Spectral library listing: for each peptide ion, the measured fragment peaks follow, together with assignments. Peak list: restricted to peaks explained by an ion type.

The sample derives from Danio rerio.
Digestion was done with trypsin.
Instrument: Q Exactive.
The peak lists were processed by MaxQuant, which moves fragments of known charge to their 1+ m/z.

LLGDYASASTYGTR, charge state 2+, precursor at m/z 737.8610
mz 1248.5472 | height 100 | ion y12
mz 199.1803 | height 83 | ion a2
mz 842.3988 | height 72 | ion y8
mz 913.4355 | height 63 | ion y9
mz 1076.4984 | height 40 | ion y10
mz 136.0757 | height 32 | ion imm. Y
mz 227.1752 | height 29 | ion b2
mz 684.3293 | height 25 | ion y6
mz 755.3657 | height 24 | ion y7
mz 286.1396 | height 15 | ion internal-LGD
mz 1191.5212 | height 12 | ion y11
mz 399.2241 | height 11 | ion b4
mz 336.1189 | height 11 | ion internal-GDY
mz 175.1190 | height 10 | ion y1
mz 597.3008 | height 8 | ion y5
mz 407.1547 | height 7 | ion internal-GDYA
mz 1361.6248 | height 7 | ion y13
mz 235.1059 | height 6 | ion internal-YA
mz 333.1875 | height 5 | ion y3
mz 284.1962 | height 4 | ion b3
mz 496.2526 | height 4 | ion y4
mz 251.1022 | height 4 | ion internal-DY-CO
mz 171.1127 | height 3 | ion internal-LG
mz 207.1126 | height 3 | ion internal-YA-CO
mz 279.0982 | height 2 | ion internal-DY
mz 112.0869 | height 2 | ion imm. R-NH3
mz 158.0924 | height 2 | ion y1-NH3
mz 350.1334 | height 2 | ion internal-DYA
mz 824.3918 | height 2 | ion y8-H2O
mz 896.4182 | height 2 | ion y9-H2O iso1
mz 895.4194 | height 2 | ion y9-H2O
Estimated probability: 99%

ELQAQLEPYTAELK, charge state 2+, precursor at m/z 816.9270
mz 821.4385 | height 100 | ion y7
mz 353.1816 | height 64 | ion b3-H2O
mz 101.0713 | height 49 | ion imm. Q
mz 1063.5635 | height 46 | ion y9
mz 950.4803 | height 42 | ion y8
mz 1262.6593 | height 34 | ion y11
mz 371.1911 | height 28 | ion b3
mz 215.1388 | height 28 | ion a2
mz 225.1232 | height 27 | ion b2-H2O
mz 424.2181 | height 26 | ion b4-H2O
mz 1174.6007 | height 20 | ion y10-NH3
mz 1191.6234 | height 20 | ion y10
mz 562.2489 | height 18 | ion internal-PYTAE
mz 1372.7043 | height 16 | ion y12-H2O
mz 242.1497 | height 16 | ion internal-LQ
mz 932.4695 | height 16 | ion y8-H2O
mz 200.1026 | height 15 | ion internal-QA
mz 442.2285 | height 14 | ion b4
mz 561.3250 | height 12 | ion y5
mz 260.1967 | height 10 | ion y2
mz 675.3336 | height 10 | ion internal-PYTAEL
mz 460.2766 | height 10 | ion y4
mz 552.2744 | height 10 | ion b5-H2O
mz 243.1329 | height 10 | ion b2
mz 328.1614 | height 9 | ion internal-QAQ
mz 147.1127 | height 7 | ion y1
mz 136.0755 | height 7 | ion imm. Y
mz 362.1700 | height 6 | ion internal-PYT
mz 570.2858 | height 6 | ion b5
mz 172.1075 | height 6 | ion internal-QA-CO
mz 183.0764 | height 5 | ion internal-AE-H2O
mz 665.3574 | height 5 | ion b6-H2O
mz 302.1344 | height 5 | ion internal-TAE
mz 129.1024 | height 5 | ion y1-H2O
mz 683.3644 | height 5 | ion b6
mz 313.1869 | height 5 | ion internal-LQA
mz 344.1608 | height 4 | ion internal-PYT-H2O
mz 389.2376 | height 4 | ion y3
mz 724.3807 | height 4 | ion y6
mz 130.0857 | height 4 | ion y1-NH3
mz 433.2097 | height 4 | ion internal-PYTA
mz 441.2462 | height 4 | ion internal-LQAQ
mz 1173.6123 | height 4 | ion y10-H2O
mz 102.0556 | height 4 | ion a1
mz 803.4211 | height 4 | ion y7-H2O
mz 201.0867 | height 3 | ion internal-AE
Estimated probability: 99%

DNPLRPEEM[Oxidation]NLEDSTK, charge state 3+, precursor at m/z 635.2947
mz 1674.7950 | height 100 | ion y14
mz 1610.7942 | height 88 | ion y14-CH4SO
mz 579.2648 | height 32 | ion y5
mz 230.0770 | height 30 | ion b2
mz 129.1022 | height 24 | ion y1-H2O
mz 147.1128 | height 21 | ion y1
mz 213.0507 | height 19 | ion b2-NH3
mz 1577.7321 | height 19 | ion y13
mz 335.1920 | height 18 | ion y3
mz 1657.7694 | height 17 | ion y14-NH3
mz 202.0814 | height 15 | ion a2
mz 558.9341 | height 14 | ion y14^3
mz 692.3417 | height 14 | ion y6
mz 248.1611 | height 14 | ion y2
mz 130.0862 | height 13 | ion y1-NH3
mz 1464.6580 | height 13 | ion y12
mz 212.0656 | height 12 | ion b2-H2O
mz 822.4126 | height 12 | ion b7
mz 450.2184 | height 10 | ion y4
mz 367.2443 | height 10 | ion internal-PLR
mz 1656.7726 | height 8 | ion y14-H2O
mz 561.2513 | height 6 | ion y5-H2O
mz 1513.7452 | height 6 | ion y13-CH4SO
Estimated probability: 99%

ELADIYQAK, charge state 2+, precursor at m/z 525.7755
mz 215.1390 | height 100 | ion a2
mz 509.2704 | height 62 | ion y4
mz 808.4155 | height 46 | ion y7
mz 147.1129 | height 44 | ion y1
mz 129.1022 | height 42 | ion y1-H2O
mz 136.0756 | height 41 | ion imm. Y
mz 622.3542 | height 35 | ion y5
mz 737.3816 | height 34 | ion y6
mz 218.1497 | height 28 | ion y2
mz 411.1883 | height 23 | ion b4-H2O
mz 130.0863 | height 21 | ion y1-NH3
mz 201.1232 | height 20 | ion y2-NH3
mz 225.1230 | height 17 | ion b2-H2O
mz 101.0715 | height 17 | ion imm. Q
mz 102.0552 | height 16 | ion a1
mz 243.1328 | height 15 | ion b2
mz 300.1555 | height 15 | ion internal-LAD
mz 346.2075 | height 14 | ion y3
mz 296.1608 | height 11 | ion b3-H2O
mz 329.1790 | height 11 | ion y3-NH3
mz 328.1978 | height 10 | ion y3-H2O
Estimated probability: 99%